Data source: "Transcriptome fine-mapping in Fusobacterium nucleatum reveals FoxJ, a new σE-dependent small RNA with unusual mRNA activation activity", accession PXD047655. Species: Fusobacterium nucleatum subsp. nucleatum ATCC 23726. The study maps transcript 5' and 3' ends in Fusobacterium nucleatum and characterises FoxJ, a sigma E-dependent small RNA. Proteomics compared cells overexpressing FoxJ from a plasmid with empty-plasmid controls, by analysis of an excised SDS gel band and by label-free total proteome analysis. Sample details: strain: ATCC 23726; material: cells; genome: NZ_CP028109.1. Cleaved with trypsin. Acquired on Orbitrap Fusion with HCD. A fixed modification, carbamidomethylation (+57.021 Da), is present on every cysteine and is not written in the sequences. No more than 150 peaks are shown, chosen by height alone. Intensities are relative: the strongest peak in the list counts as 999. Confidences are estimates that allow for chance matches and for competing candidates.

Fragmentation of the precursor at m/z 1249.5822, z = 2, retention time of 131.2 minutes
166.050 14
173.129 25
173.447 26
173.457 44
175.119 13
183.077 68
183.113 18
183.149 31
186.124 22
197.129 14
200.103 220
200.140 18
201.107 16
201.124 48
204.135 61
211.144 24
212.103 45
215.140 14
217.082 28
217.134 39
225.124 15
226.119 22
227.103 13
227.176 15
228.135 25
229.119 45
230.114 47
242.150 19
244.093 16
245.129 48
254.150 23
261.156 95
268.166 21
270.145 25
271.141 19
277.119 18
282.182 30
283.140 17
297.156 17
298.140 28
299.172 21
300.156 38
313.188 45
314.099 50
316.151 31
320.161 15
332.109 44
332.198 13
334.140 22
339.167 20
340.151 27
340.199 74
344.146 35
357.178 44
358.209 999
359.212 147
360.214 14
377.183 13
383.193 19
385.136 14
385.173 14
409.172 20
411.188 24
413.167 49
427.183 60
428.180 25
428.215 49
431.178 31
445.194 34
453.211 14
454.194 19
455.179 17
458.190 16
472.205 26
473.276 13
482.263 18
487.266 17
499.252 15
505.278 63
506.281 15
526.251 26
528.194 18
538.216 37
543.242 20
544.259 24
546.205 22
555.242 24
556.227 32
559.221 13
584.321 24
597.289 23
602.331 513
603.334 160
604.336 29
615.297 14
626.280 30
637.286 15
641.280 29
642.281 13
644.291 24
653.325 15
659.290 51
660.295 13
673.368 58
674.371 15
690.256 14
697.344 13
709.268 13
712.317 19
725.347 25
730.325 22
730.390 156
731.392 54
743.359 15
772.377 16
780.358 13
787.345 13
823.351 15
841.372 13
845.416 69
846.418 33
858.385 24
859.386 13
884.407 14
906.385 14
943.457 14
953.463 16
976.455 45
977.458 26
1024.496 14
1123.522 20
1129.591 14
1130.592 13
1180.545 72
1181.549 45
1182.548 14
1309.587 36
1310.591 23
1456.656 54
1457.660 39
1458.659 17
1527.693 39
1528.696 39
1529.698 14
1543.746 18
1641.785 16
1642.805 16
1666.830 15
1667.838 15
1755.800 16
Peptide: AQLDDTVDLAFEGFMDGAPFPGGK (confident, 99%)
Modified residues: none; Theoretical neutral mass: 2497.1471 Da; Mass error: +1.1 ppm; Share of listed intensity explained: 74%; Bonds covered: 21 of 23; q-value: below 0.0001; Precursor neutral mass: 2497.150 Da; Order taken from the database: A1-Q2, G23-K24
Interpreted peaks: 204.135 = y2, 261.156 = y3, 358.209 = y4, 505.278 = y5, 602.331 = y6, 673.368 = y7, 730.390 = y8, 845.416 = y9, 976.455 = y10, 1123.522 = y11, 1180.545 = y12, 1309.587 = y13, 1456.656 = y14, 1527.693 = y15, 1755.800 = y17, 200.103 = b2, 313.188 = b3, 428.215 = b4, 543.242 = b5, 644.291 = b6, 743.359 = b7, 858.385 = b8, 186.124 = y2-18, 340.199 = y4-18, 183.077 = b2-17, 411.188 = b4-17, 626.280 = b6-18, 725.347 = b7-18, 953.463 = b9-18, 1024.496 = b10-18, 173.129 = internal TV-28, 183.113 = internal TV-18, 201.124 = internal TV, 212.103 = internal PGG, 217.082 = internal DT, 217.134 = internal PF-28, 226.119 = internal GAP, 229.119 = internal LD, 242.150 = internal QL, 244.093 = internal DGA, 245.129 = internal PF, 277.119 = internal FE, 298.140 = internal DTV-18, 300.156 = internal DLA, 314.099 = internal DDT-18, 316.151 = internal DTV, 332.109 = internal DDT, 332.198 = internal LAF, 334.140 = internal FEG, 344.146 = internal LDD, 357.178 = internal QLD, 431.178 = internal DDTV, 445.194 = internal LDDT, 472.205 = internal QLDD, 201.107 = b2 13C, 359.212 = y4 13C, 360.214 = y4 13C2, 506.281 = y5 13C, 603.334 = y6 13C, 604.336 = y6 13C2, 674.371 = y7 13C, 731.392 = y8 13C, 846.418 = y9 13C, 859.386 = b8 13C, 977.458 = y10 13C, 1181.549 = y12 13C, 1182.548 = y12 13C2, 1310.591 = y13 13C, 1457.660 = y14 13C, 1458.659 = y14 13C2, 1528.696 = y15 13C, 1529.698 = y15 13C2